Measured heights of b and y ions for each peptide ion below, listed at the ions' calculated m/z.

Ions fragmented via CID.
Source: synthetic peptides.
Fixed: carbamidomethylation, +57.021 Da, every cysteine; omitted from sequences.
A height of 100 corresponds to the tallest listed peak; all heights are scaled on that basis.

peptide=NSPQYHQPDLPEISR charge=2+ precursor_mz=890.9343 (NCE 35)
262.15 1 y2
299.14 1 b3
375.24 4 y3
415.22 1 y7 2+
427.19 2 b4
428.19 1 b7 2+
463.75 1 y8 2+
504.28 1 y4
534.23 1 b9 2+
590.26 3 b5
596.31 2 y10 2+
601.33 23 y5
639.30 1 b11 2+
677.84 2 y11 2+
703.82 1 b12 2+
714.41 66 y6
727.32 16 b6
760.36 1 b13 2+
790.40 75 y13 2+
829.44 5 y7
833.91 7 y14 2+
855.37 57 b7
926.49 100 y8
952.43 1 b8
1054.55 25 y9
1067.45 26 b9
1180.54 14 b10
1191.61 25 y10
1277.59 1 b11
1354.68 8 y11
1406.63 3 b12
1482.73 1 y12
1519.72 2 b13
1579.79 2 y13
1606.75 1 b14

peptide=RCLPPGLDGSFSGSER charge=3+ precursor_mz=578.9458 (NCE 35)
175.12 2 y1
264.14 3 b4 2+
268.13 1 y5 2+
304.16 4 y2
312.67 3 b5 2+
317.14 3 b2
341.18 14 b6 2+
341.66 14 y6 2+
385.18 5 y7 2+
391.19 13 y3
397.72 57 b7 2+
413.69 7 y8 2+
430.22 38 b3
448.22 63 y4
455.23 26 b8 2+
471.20 23 y9 2+
483.74 31 b9 2+
527.26 100 b10 2+
527.28 100 b4
527.74 100 y10 2+
535.25 84 y5
556.25 11 y11 2+
600.80 82 b11 2+
604.78 3 y12 2+
624.33 2 b5
644.31 70 b12 2+
653.31 24 y13 2+
672.82 22 b13 2+
681.35 16 b6
682.32 63 y6
716.34 11 b14 2+
769.35 25 y7
780.86 14 b15 2+
794.43 29 b7
826.37 16 y8
909.46 9 b8
941.40 19 y9
966.48 2 b9
1053.51 4 b10
1054.48 2 y10
1111.50 1 y11
1208.55 1 y12

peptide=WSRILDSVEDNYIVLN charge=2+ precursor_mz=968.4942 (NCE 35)
274.12 1 b2
345.21 3 y3
430.22 10 b3
458.30 2 y4
543.30 4 b4
601.30 2 b10 2+
621.36 1 y5
656.39 13 b5
658.32 3 b11 2+
735.40 6 y6
739.85 14 b12 2+
771.41 28 b6
796.39 45 b13 2+
831.94 19 y14 2+
845.93 100 b14 2+
850.43 2 y7
858.45 8 b7
875.45 3 y15 2+
902.47 62 b15 2+
957.52 8 b8
979.47 1 y8
1078.54 3 y9
1086.56 13 b9
1165.57 3 y10
1201.58 11 b10
1280.60 2 y11
1315.63 8 b11
1478.69 16 b12
1506.77 1 y13
1591.78 26 b13
1690.84 4 b14

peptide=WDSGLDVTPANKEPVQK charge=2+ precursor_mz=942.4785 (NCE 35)
275.17 1 y2
302.11 1 b2
374.24 1 y3
389.15 1 b3
446.17 2 b4
457.26 1 y8 2+
471.29 25 y4
505.79 3 y9 2+
556.31 2 y10 2+
559.25 4 b5
600.34 7 y5
605.84 3 y11 2+
642.81 3 b12 2+
663.36 7 y12 2+
674.28 11 b6
707.34 2 b13 2+
719.90 2 y13 2+
728.43 7 y6
748.41 6 y14 2+
755.86 8 b14 2+
773.35 11 b7
791.93 72 y15 2+
805.40 3 b15 2+
842.47 17 y7
849.44 8 y16 2+
869.43 15 b16 2+
874.39 16 b8
913.51 9 y8
1010.56 100 y9
1042.48 6 b10
1111.61 60 y10
1156.53 2 b11
1210.68 36 y11
1284.62 4 b12
1325.71 18 y12
1413.66 24 b13
1438.79 2 y13
1495.81 2 y14
1510.72 1 b14
1582.84 2 y15
1609.79 15 b15

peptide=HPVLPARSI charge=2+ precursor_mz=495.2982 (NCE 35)
219.13 1 y2
224.14 1 b4 2+
235.12 36 b2
272.17 1 y5 2+
272.67 1 b5 2+
308.18 1 b6 2+
328.71 2 y6 2+
334.19 2 b3
375.24 1 y3
378.24 1 y7 2+
386.23 2 b7 2+
426.77 100 y8 2+
446.27 1 y4
447.27 6 b4
543.32 31 y5
544.32 9 b5
615.36 3 b6
656.41 23 y6
755.48 36 y7
771.46 1 b7
852.53 15 y8
858.49 1 b8

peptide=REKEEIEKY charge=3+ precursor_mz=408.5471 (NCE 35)
182.08 39 y1
220.11 1 y3 2+
272.15 8 b4 2+
276.66 3 y4 2+
286.15 12 b2
310.18 18 y2
336.67 8 b5 2+
341.18 1 y5 2+
393.21 62 b6 2+
414.25 15 b3
439.22 16 y3
457.73 14 b7 2+
469.75 16 y7 2+
521.78 100 b8 2+
534.27 6 y8 2+
543.29 6 b4
552.30 14 y4
672.33 4 b5
681.35 8 y5
785.42 6 b6
810.39 1 y6
914.46 14 b7

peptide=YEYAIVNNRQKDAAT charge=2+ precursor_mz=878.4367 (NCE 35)
262.14 1 y3
293.11 17 b2
377.17 1 y4
395.21 1 y7 2+
452.24 1 y8 2+
456.18 25 b3
505.26 8 y5
509.26 4 y9 2+
527.21 35 b4
562.28 1 b9 2+
615.33 6 y11 2+
626.31 9 b10 2+
633.32 3 y6
640.30 21 b5
650.85 17 y12 2+
690.36 7 b11 2+
732.38 58 y13 2+
739.37 39 b6
747.87 100 b12 2+
783.39 46 b13 2+
789.42 12 y7
796.90 10 y14 2+
818.91 48 b14 2+
853.41 8 b7
903.46 16 y8
967.45 2 b8
1017.51 56 y9
1116.58 73 y10
1123.55 11 b9
1229.66 23 y11
1251.61 18 b10
1300.70 7 y12
1379.71 11 b11
1463.76 4 y13
1494.73 1 b12
1565.77 1 b13